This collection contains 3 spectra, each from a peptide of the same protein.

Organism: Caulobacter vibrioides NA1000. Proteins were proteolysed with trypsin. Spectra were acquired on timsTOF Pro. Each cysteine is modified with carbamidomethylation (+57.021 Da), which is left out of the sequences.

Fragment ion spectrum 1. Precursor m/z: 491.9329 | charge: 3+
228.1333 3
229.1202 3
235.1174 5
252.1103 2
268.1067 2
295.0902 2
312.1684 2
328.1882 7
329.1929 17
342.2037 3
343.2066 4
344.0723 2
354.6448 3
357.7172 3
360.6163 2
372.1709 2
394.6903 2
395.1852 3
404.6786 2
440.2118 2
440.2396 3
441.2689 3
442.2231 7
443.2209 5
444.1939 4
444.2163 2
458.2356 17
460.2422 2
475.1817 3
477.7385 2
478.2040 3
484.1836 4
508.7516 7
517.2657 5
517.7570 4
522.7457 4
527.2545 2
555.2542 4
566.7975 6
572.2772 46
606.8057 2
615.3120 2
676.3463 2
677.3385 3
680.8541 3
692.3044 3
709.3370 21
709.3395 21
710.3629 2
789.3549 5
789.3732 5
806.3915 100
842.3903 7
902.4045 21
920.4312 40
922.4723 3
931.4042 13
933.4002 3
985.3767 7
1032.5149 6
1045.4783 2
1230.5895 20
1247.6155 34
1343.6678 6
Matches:
- LIDVLNPHNEPGR	99%
Matched peaks:
int LN	228.1333
int ID	229.1202
int PH	235.1174
int HN	252.1103
y3-NH3	312.1684
int IDV	328.1882
y3	329.1929
b3	342.2037
y7-H2O++	394.6903
y7-NH3++	395.1852
b4	441.2689
y4	458.2356
int PHNE	478.2040
y9-NH3++	508.7516
y9++	517.2657
y5-NH3	555.2542
y10++	566.7975
y5	572.2772
y11-H2O++	615.3120
y12++	680.8541
y6-NH3	692.3044
y6	709.3370
y7-NH3	789.3549
y7	806.3915
y8	920.4312
y11-NH3	1230.5895
y11	1247.6155
y12-NH3	1343.6678

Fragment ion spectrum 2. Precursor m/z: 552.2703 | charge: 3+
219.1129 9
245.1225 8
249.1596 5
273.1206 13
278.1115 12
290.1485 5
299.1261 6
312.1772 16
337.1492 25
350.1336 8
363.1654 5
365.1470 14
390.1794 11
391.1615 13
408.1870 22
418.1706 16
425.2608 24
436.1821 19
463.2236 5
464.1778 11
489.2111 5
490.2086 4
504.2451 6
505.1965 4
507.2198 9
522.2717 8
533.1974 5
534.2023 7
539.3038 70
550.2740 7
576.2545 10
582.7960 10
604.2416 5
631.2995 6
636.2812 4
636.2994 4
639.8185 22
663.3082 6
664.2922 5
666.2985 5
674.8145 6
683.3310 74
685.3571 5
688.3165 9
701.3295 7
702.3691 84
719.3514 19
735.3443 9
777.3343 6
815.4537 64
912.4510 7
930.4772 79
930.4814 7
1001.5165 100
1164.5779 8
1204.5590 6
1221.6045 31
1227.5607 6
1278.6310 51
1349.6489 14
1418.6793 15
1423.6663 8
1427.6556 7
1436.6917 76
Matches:
- AFASGGYADLYNIHR	99%
Matched peaks:
b2	219.1129
int ASGG	273.1206
int YN	278.1115
b3	290.1485
y2	312.1772
int YAD	350.1336
int FASG	363.1654
int SGGY	365.1470
y3	425.2608
y4-NH3	522.2717
y4	539.3038
y9++	582.7960
y11-NH3++	631.2995
b7-H2O	636.2812
y11++	639.8185
y12-NH3++	674.8145
y12++	683.3310
y5	702.3691
y6	815.4537
y7	930.4772
y8	1001.5165
y9	1164.5779
y10-NH3	1204.5590
y10	1221.6045
y11	1278.6310
y13-H2O	1418.6793
y13	1436.6917

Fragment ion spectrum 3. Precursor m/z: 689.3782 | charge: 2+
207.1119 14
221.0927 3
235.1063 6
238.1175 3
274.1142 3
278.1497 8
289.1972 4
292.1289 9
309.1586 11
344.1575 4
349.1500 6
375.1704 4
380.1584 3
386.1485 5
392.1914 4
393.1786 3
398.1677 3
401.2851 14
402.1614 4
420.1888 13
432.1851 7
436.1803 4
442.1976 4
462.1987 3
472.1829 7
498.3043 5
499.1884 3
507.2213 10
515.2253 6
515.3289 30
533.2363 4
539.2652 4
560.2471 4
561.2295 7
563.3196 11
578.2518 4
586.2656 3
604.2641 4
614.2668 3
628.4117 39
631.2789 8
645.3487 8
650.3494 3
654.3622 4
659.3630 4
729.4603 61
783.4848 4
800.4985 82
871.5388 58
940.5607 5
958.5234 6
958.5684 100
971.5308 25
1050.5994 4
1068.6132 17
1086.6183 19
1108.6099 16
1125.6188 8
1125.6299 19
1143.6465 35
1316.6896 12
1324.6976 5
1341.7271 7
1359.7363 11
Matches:
- AYGQSAATLNLLR	99%
Matched peaks:
a2	207.1119
int YG	221.0927
b2	235.1063
b3-H2O	274.1142
b3	292.1289
int GQSA	344.1575
int YGQ	349.1500
a4	392.1914
y3	401.2851
b4	420.1888
int YGQS	436.1803
y4-NH3	498.3043
b5	507.2213
y4	515.3289
b6-H2O	560.2471
b6-NH3	561.2295
y11-H2O++	563.3196
b6	578.2518
y5	628.4117
b7-H2O	631.2789
y12-NH3++	645.3487
y6	729.4603
y7-NH3	783.4848
y7	800.4985
y8	871.5388
y9-H2O	940.5607
y9	958.5684
y10-H2O	1068.6132
y10	1086.6183
y11-H2O	1125.6299
y11	1143.6465

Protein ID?
Phospho-2-dehydro-3-deoxyheptonate aldolase (CCNA_02385, A0A0H3CBY3).

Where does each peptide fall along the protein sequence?
AYGQSAATLNLLR (158-170), AFASGGYADLYNIHR (171-185), LIDVLNPHNEPGR (305-317).

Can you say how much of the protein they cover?
9% (41 of 459 residues).